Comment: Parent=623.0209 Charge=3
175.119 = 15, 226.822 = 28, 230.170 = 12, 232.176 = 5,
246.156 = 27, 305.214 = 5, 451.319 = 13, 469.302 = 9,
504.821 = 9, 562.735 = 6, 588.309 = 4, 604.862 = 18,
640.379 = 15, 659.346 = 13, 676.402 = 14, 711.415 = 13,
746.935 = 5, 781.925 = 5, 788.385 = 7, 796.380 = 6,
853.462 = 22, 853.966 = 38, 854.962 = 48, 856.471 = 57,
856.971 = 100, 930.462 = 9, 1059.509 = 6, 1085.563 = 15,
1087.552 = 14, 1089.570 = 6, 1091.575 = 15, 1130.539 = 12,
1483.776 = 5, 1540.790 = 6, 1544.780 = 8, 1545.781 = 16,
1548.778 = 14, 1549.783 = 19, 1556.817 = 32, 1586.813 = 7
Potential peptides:
1) [+304.2071]-K[+304.2071]AEAAEAAAAEAR (99%)
Calculated monoisotopic mass: 1866.0456 Da; Precursor mass error: -2.5 ppm; Bond coverage: 11 of 12; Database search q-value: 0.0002; Order not fixed by the main ion series: none
Fragment ions:
- 175.119: y1
- 246.156: y2
- 305.214: intact tag
- 469.302: b3++
- 504.821: b4++
- 588.309: y6
- 604.862: b6++
- 640.379: b7++
- 659.346: y7
- 711.415: b9++
- 746.935: b10++
- 788.385: y8
- 930.462: y10
- 1059.509: y11
- 1130.539: y12

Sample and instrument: Protease: trypsin. The instrument used was Orbitrap Fusion Lumos.